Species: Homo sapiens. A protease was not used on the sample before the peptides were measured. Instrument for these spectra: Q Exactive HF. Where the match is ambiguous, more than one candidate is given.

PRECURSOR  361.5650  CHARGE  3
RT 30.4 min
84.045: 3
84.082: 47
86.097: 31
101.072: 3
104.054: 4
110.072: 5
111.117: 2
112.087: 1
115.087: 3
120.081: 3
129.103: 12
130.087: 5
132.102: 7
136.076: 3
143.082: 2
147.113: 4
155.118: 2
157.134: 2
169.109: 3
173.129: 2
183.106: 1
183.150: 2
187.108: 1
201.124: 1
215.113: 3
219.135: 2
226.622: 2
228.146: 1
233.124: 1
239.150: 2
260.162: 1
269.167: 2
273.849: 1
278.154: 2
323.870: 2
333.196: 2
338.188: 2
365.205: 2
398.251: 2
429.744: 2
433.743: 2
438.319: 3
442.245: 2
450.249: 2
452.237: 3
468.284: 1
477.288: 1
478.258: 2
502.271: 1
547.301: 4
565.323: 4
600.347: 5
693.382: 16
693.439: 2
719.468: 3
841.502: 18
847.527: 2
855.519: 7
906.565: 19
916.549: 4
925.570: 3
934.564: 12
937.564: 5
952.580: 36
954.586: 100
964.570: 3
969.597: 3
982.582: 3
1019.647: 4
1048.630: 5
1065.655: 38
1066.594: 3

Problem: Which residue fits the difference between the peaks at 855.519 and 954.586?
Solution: Here the gap is 99.067, a match for valine (V) with its residue mass of 99.068.

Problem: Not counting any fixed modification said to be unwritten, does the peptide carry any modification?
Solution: None.

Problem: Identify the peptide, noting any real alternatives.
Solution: KVRVPRQSL [0.99]

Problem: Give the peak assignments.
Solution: immonium Q-NH3 84.045; immonium K-NH3 84.082; immonium L/I 86.097; immonium Q 101.072; immonium R-NH3 112.087; y1 132.102; y2-H2O 201.124; y2 219.135; y5 600.347; b6-NH3 719.468; b7-NH3 847.527; y7 855.519; b8-NH3 934.564; y8-NH3 937.564; y8 954.586

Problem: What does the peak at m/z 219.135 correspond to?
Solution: It is y2 at m/z 219.135: the last 2 residues (SL), charge 1+.

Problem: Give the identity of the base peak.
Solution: m/z 954.586 is due to y8, that is, the last 8 residues (VRVPRQSL), charge 1+.

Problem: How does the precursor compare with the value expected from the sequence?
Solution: A theoretical m/z of 361.5646 puts the error at +1.1 ppm.